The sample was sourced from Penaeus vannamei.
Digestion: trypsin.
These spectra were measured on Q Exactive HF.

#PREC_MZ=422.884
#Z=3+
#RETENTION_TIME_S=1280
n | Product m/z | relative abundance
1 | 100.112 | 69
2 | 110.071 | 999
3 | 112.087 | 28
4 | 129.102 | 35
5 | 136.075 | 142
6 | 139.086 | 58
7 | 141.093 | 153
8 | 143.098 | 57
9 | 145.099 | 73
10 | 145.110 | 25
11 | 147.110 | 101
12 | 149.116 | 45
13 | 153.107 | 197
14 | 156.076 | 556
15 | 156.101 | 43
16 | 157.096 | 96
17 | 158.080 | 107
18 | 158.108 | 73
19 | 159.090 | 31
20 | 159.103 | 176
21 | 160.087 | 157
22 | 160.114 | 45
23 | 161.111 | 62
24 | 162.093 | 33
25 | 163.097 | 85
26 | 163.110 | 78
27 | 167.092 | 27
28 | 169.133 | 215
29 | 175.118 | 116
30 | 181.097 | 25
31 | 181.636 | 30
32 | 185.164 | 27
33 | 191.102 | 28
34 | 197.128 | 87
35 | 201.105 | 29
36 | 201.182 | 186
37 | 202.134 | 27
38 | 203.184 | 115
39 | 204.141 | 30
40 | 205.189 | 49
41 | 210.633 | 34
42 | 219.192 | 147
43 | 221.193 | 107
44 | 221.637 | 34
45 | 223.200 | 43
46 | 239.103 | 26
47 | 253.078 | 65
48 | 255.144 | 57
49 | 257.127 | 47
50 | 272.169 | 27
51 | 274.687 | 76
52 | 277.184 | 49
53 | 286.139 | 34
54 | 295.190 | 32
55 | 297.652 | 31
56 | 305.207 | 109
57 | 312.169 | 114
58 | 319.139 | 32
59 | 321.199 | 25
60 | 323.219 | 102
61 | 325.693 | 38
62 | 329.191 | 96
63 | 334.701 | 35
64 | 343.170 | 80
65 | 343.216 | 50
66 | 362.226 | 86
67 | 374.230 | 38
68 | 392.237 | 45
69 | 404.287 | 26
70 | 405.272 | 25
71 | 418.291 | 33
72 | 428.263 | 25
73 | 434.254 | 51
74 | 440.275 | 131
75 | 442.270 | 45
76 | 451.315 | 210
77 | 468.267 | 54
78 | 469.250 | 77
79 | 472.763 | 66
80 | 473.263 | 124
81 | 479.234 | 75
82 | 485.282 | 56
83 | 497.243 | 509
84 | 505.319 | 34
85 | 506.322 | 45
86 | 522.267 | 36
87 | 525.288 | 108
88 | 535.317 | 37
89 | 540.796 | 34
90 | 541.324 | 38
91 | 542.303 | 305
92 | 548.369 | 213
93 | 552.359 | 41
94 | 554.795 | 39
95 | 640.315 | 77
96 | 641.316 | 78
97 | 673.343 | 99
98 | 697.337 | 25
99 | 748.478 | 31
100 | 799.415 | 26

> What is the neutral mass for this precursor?
1265.630 Da, found by subtracting 1.00728 from the m/z and multiplying the difference by 3.

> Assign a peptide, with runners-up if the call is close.
RGEPGPMGGVGPR [99%]

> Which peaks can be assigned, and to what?
112.087 (imm(R-NH3)) | 175.118 (y1) | 255.144 (y2-NH3) | 272.169 (y2) | 297.652 (b6++) | 312.169 (y3-NH3) | 329.191 (y3) | 343.170 (b3) | 428.263 (y4) | 469.250 (a5) | 479.234 (b5-H2O) | 485.282 (y5) | 497.243 (b5) | 542.303 (y6) | 673.343 (y7)